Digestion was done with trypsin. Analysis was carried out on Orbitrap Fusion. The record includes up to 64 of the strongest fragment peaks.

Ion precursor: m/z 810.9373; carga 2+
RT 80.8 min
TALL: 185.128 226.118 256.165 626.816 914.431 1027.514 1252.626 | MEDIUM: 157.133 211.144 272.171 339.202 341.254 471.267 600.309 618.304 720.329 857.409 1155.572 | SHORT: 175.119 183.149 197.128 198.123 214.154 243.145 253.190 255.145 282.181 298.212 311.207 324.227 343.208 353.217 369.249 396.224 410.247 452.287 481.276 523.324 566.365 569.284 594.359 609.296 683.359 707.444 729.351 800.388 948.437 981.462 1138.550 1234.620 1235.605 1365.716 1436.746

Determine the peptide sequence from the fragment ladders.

Precursor at m/z 810.9373 and 2+, hence neutral mass 1619.860 Da.

From the C-terminus, the y series, with water plus one proton (19.018) as its origin:
y1 175.119: +156.101 = R
y2 272.171: +97.052 = P
y3 343.208: +71.037 = A
y(n) 471.267: +128.059 = a gap consistent with Q, or A + G
y(n) 600.309: +129.042 = E
y(n) 729.351: +129.042 = E
y(n) 800.388: +71.037 = A
y(n) 857.409: +57.021 = G
y(n) 914.431: +57.022 = G
y(n) 1027.514: +113.083 = L/I
y(n) 1155.572: +128.058 = Q
y(n) 1252.626: +97.054 = P
y(n) 1365.716: +113.090 = L/I
y(n) 1436.746: +71.030 = A
Intact peptide (MH+) less the final y ion: 184.12 = a gap consistent with A + L/I

The b ions, taken from the N-terminus, build up from a proton (1.007):
b2 185.128: +184.121 = a gap consistent with A + L/I
b3 256.165: +71.037 = A
b4 369.249: +113.084 = L/I
b6 594.359: +225.110 = a gap consistent with P + Q
b7 707.444: +113.085 = L/I

Result: [184.121]ALPQLGGAEE[128.059]APR, incomplete where a mass is shown. Leu and Ile weigh the same, so both are written L.

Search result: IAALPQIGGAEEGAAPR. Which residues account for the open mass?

184.121 = IA (calculated 184.121)
128.059 = GA (calculated 128.059)
Its calculated mass is 1619.863 Da, and the precursor gives 1619.860.

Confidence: high, 99%
Fragment annotation: 175.119 (y1+); 272.171 (y2+); 343.208 (y3+); 471.267 (y5+); 600.309 (y6+); 729.351 (y7+); 800.388 (y8+); 857.409 (y9+); 914.431 (y10+); 1027.514 (y11+); 1155.572 (y12+); 1252.626 (y13+); 626.816 (y13++); 1365.716 (y14+); 683.359 (y14++); 1436.746 (y15+); 185.128 (b2+); 256.165 (b3+); 369.249 (b4+); 594.359 (b6+); 707.444 (b7+); 255.145 (y2-NH3+); 1138.550 (y12-NH3+); 569.284 (y12-H2O++); 1234.620 (y13-H2O+); 1235.605 (y13-NH3+); 618.304 (y13-NH3++); 157.133 (a2+); 341.254 (a4+); 566.365 (a6+); 183.149 (LP-CO internal); 198.123 (PQ-CO internal); 211.144 (LP internal); 226.118 (PQ internal); 282.181 (ALP internal); 339.202 (LPQ internal); 353.217 (AALP internal); 396.224 (PQIG internal); 452.287 (LPQI internal)